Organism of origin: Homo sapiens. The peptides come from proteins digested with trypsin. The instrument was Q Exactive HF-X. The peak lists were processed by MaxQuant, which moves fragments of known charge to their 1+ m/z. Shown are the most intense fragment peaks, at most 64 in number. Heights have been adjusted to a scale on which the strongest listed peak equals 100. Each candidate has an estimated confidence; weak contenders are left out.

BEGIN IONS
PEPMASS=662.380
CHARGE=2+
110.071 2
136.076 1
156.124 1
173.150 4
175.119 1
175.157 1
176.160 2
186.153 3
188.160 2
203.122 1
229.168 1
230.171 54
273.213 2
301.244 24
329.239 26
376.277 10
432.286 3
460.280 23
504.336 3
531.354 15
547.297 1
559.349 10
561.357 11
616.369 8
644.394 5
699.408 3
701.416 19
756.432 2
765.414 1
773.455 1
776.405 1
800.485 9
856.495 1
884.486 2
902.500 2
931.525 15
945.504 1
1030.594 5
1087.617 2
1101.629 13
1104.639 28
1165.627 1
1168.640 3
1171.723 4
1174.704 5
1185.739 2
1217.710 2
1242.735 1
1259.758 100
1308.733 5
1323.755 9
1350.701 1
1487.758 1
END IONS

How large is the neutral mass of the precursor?
That works out to 1322.745 Da: (m/z − 1.00728) × 2.

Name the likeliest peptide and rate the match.
[+229.1629]-VMVGM[+15.9949]GQK[+229.1629]
P(correct): 99%
Alternatives: none close

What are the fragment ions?
- intact tag, 230.171
- a1, 301.244
- b1, 329.239
- y1, 376.277
- a2, 432.286
- b2, 460.280
- y2, 504.336
- a3, 531.354
- b3, 559.349
- y3, 561.357
- b4, 616.369
- y4-CH4SO, 644.394
- b5-CH4SO, 699.408
- y5-CH4SO, 701.416
- b6-CH4SO, 756.432
- y5, 765.414
- y6-CH4SO, 800.485
- b7-CH4SO, 884.486
- y7-CH4SO, 931.525
- precursor, 1323.755

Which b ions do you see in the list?
b1, b2, b3 and b4.

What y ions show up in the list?
y1, y2, y3 and y5.

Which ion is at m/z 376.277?
The peak at m/z 376.277 is assigned to y1, which represents the last residue (K), charge 1+.